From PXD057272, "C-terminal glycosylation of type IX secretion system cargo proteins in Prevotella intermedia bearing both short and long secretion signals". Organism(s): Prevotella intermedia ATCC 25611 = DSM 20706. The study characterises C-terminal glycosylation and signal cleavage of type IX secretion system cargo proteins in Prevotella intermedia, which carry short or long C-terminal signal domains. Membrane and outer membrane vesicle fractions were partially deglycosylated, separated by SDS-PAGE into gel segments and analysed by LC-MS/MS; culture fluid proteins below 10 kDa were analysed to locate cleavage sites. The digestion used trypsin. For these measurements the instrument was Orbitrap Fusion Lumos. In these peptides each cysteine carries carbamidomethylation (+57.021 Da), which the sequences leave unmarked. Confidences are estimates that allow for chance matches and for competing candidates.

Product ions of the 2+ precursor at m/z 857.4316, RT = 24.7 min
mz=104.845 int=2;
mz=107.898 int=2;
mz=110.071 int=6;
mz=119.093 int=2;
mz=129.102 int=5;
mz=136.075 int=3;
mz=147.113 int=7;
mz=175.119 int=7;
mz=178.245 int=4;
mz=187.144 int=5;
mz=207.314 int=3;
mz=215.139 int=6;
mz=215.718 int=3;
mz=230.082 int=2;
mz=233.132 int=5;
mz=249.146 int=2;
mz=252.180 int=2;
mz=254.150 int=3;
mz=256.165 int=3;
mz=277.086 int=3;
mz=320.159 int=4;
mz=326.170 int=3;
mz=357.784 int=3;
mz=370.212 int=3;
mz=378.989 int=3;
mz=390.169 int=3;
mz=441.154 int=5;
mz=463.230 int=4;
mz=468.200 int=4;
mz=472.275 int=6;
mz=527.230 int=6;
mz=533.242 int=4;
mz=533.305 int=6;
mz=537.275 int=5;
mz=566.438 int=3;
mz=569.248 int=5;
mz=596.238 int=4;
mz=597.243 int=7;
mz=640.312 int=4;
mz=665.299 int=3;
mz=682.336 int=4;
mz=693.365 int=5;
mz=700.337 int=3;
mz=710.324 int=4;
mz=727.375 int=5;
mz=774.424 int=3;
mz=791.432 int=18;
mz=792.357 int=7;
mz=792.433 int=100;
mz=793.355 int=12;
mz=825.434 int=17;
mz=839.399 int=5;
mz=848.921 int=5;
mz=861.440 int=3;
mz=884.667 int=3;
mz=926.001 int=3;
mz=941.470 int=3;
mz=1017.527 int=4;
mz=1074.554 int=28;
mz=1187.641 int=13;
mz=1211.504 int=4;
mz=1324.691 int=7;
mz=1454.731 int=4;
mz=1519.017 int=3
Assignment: M[Oxidation]IEHLGGVVNDETKR
Certainty: firm
Calculated monoisotopic mass: 1712.8516 Da
Share of listed intensity explained: 31%
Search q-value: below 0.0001
Order taken from the database: M1-I2, G7-V8, V9-D11, E12-K14
Identified fragments:
  110.071 immonium H
  175.119 y1
  233.132 a2
  256.165 int(GVV)
  326.170 b3-64
  390.169 b3
  463.230 b4-64
  527.230 b4
  533.305 y4
  640.312 b5
  727.375 y13^2+
  825.434 p-64^2+
  848.921 p-17^2+
  861.440 y7
  1017.527 y9
  1074.554 y10
  1187.641 y11
  1324.691 y12